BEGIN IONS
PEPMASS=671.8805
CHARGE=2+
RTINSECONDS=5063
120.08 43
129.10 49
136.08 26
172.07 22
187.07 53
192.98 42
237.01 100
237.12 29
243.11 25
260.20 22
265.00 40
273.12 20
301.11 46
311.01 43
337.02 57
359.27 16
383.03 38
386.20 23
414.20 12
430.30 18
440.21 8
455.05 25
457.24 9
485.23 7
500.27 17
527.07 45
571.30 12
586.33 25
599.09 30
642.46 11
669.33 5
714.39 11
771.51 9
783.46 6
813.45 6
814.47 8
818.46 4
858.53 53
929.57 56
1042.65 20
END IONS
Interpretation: GGGELASEVLAVLK, 99%
PTMs: none
Chemical formula: C59H103N15O20
Precursor mass error: -2.9 ppm
Matched intensity: 36%
Backbone bonds with an ion: 9 of 13
Stretches of unproven order: V9-L10, L13-K14
Matched peaks: 129.10 -> y1-H2O | 172.07 -> b3 | 260.20 -> y2 | 273.12 -> a4 | 301.11 -> b4 | 359.27 -> y3 | 386.20 -> a5 | 414.20 -> b5 | 430.30 -> y4 | 457.24 -> a6 | 485.23 -> b6 | 642.46 -> y6 | 771.51 -> y7 | 858.53 -> y8 | 929.57 -> y9 | 1042.65 -> y10

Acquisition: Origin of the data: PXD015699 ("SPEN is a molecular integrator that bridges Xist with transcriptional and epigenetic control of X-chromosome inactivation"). The biological source of the sample is Mus musculus. Conditions of this sample: material: nuclear extract; extract: GFP-trap immunoprecipitate. Digested with trypsin. Peptides were fragmented with HCD and the spectra were recorded on Q Exactive HF-X.